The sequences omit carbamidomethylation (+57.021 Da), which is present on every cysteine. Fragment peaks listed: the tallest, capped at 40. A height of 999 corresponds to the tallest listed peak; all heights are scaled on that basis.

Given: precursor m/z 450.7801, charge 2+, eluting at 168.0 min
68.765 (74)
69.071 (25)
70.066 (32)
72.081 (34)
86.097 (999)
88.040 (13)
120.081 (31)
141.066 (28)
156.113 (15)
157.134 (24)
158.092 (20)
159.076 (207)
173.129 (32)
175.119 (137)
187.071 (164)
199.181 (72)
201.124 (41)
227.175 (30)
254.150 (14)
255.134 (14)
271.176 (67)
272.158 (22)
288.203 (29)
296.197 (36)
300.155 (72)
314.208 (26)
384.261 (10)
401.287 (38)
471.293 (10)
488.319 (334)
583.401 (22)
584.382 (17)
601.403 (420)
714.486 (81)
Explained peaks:
* 175.12 = y1 +R
* 288.20 = y2 +L
* 401.29 = y3 +I
* 488.32 = y4 +S
* 601.40 = y5 +L
* 714.49 = y6 +I
* 187.07 = b2 +DA
* 300.16 = b3 +I
* 158.09 = y1-NH3
* 271.18 = y2-NH3
* 384.26 = y3-NH3
* 471.29 = y4-NH3
* 584.38 = y5-NH3
* 88.04 = a1
* 159.08 = a2
* 272.16 = a3
* 173.13 = internal-LS-CO
* 199.18 = internal-IL-CO
* 201.12 = internal-LS
* 227.18 = internal-IL
* 296.20 = internal-ILS-H2O
* 314.21 = internal-ILS
* 86.10 = immonium L/I
Proposed peptide: DAILSILR, 0.99
Precursor mass error: +1.8 ppm; Intensity explained: 90%; Precursor neutral mass: 899.546 Da; Residues whose order the peaks leave open: D1-A2

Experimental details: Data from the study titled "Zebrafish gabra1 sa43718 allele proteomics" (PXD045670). This one is from Danio rerio. Recorded for this sample: material: whole brain homogenate. Enzyme: trypsin. Measured on Q Exactive.